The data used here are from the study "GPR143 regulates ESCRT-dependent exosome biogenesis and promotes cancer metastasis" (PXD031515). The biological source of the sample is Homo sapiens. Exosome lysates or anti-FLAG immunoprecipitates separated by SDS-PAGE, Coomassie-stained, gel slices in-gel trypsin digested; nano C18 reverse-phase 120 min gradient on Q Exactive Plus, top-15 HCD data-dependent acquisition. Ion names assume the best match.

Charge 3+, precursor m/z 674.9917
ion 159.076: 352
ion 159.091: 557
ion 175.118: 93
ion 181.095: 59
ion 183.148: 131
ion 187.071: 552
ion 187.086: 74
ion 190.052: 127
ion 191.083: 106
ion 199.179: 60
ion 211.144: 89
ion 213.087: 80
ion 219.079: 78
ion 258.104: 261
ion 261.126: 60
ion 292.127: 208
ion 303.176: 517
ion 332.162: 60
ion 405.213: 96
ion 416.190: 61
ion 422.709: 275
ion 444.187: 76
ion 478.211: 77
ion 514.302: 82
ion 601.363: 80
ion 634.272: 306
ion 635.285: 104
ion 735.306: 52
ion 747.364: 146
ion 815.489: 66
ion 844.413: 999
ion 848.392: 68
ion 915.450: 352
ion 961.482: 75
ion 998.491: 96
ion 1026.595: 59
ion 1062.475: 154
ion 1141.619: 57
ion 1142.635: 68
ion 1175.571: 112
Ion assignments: 175.118 y1 +R | 303.176 y2 +Q | 634.272 y5 +SED | 747.364 y6 +L | 844.413 y7 +P | 422.709 y7 2+ | 915.450 y8 +A | 1062.475 y9 +M[Oxidation] | 1175.571 y10 +L | 187.071 b2 +DA | 258.104 b3 +A | 444.187 b4 +W | 735.306 b6 +YQ | 848.392 b7 +L | 961.482 b8 +L | 998.491 y9-CH4SO | 159.076 a2 | 416.190 a4 | 183.148 int. PL-CO | 191.083 int. M[Oxidation]A-CO | 211.144 int. PL | 219.079 int. M[Oxidation]A | 261.126 int. LM[Oxidation] | 292.127 int. YQ | 332.162 int. LM[Oxidation]A | 405.213 int. YQL | 478.211 int. WYQ | 159.091 imm. W | 635.285 y5 M+1
Top candidate: DAAWYQLLM[Oxidation]APLSEDQR
Chance of being right: 0.99
Competing matches: none found
Formula: C89H135N23O29S
Calculated monoisotopic mass: 2021.9517 Da
Precursor mass error: +0.8 ppm
Share of listed intensity explained: 88%
From protein: Importin-8 (IPO8, O15397)
Position in protein: 972-988
Species: Homo sapiens
Precursor neutral mass: 2021.953 Da